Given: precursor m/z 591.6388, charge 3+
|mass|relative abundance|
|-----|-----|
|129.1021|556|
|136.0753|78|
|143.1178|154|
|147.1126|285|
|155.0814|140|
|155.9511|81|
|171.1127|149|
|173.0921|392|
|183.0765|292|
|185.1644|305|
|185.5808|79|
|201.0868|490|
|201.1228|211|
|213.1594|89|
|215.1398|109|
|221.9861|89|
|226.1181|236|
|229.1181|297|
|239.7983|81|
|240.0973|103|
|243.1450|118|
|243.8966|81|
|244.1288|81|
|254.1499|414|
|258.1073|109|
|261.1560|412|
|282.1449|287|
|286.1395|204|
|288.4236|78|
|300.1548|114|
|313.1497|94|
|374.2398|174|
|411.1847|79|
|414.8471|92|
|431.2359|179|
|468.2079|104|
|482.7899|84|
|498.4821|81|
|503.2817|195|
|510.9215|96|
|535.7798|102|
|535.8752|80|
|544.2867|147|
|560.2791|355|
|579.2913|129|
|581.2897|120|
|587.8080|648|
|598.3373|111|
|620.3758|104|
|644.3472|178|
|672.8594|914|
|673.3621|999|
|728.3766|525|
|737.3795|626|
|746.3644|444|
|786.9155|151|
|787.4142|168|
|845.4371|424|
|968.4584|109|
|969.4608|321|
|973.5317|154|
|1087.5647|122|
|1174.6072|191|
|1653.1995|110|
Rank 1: EAVEGLSNKVNEELNK 0.99
Mods: none; Mass error: -0.4 ppm; Cleavages seen: 13 of 15; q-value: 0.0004; Neutral mass: 1771.895 Da; Order not shown by the fragments: E1-A2, N11-E12
Peak assignments: 147.1126 = y1 | 261.1560 = y2 | 374.2398 = y3 | 503.2817 = y4 | 746.3644 = y6 | 845.4371 = y7 | 973.5317 = y8 | 1087.5647 = y9 | 544.2867 = y9²⁺ | 1174.6072 = y10 | 587.8080 = y10²⁺ | 644.3472 = y11²⁺ | 672.8594 = y12²⁺ | 737.3795 = y13²⁺ | 786.9155 = y14²⁺ | 201.0868 = b2 | 300.1548 = b3 | 129.1021 = y1-H2O | 243.1450 = y2-H2O | 244.1288 = y2-NH3 | 535.7798 = y9-NH3²⁺ | 579.2913 = y10-NH3²⁺ | 728.3766 = y13-H2O²⁺ | 183.0765 = b2-H2O | 282.1449 = b3-H2O | 411.1847 = b4-H2O | 468.2079 = b5-H2O | 581.2897 = b6-H2O | 173.0921 = a2 | 143.1178 = internal-AV-CO | 171.1127 = internal-AV | 201.1228 = internal-LS | 229.1181 = internal-VE | 286.1395 = internal-VEG | 673.3621 = y12²⁺+i | 787.4142 = y14²⁺+i

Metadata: enzyme=trypsin. Acquired on Orbitrap Fusion.